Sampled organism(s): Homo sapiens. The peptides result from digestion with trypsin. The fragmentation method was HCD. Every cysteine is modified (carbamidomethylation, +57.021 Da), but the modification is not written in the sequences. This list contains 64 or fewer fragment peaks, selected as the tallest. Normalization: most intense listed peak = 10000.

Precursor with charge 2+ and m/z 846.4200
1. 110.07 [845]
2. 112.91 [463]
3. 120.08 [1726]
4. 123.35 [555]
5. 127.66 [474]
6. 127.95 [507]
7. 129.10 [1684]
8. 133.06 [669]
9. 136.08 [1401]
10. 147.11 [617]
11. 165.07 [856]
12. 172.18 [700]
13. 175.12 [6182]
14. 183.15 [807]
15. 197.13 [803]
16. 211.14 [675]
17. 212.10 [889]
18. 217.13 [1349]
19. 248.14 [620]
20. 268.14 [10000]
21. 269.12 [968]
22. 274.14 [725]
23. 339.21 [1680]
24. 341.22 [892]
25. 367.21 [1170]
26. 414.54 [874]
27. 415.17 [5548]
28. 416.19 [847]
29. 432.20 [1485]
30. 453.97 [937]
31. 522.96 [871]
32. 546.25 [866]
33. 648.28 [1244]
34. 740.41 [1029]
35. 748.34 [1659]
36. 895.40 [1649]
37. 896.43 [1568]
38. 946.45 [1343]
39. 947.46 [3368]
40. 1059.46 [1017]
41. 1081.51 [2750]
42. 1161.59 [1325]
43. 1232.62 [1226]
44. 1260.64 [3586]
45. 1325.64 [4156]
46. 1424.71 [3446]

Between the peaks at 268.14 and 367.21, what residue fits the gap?
They sit 99.07 apart, and that matches valine (V) (residue mass 99.07).

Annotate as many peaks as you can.
- 175.12: y1
- 432.20: y3
- 546.25: y4
- 748.34: y6
- 895.40: y7
- 1081.51: y9
- 1325.64: y11
- 1424.71: y12
- 268.14: b2
- 367.21: b3
- 1260.64: b11
- 415.17: y3-NH3
- 339.21: a3
- 212.10: int(NP)
- 120.08: imm(F)

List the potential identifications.
(pyro)-QRVPFSVFTTNPCR [0.99]

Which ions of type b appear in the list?
b2, b3 and b11.

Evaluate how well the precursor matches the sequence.
The calculated m/z equals 846.4198; accordingly, the error equals +0.3 ppm.

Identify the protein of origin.
DNA polymerase epsilon subunit 2 (POLE2, P56282), residues 391 to 404.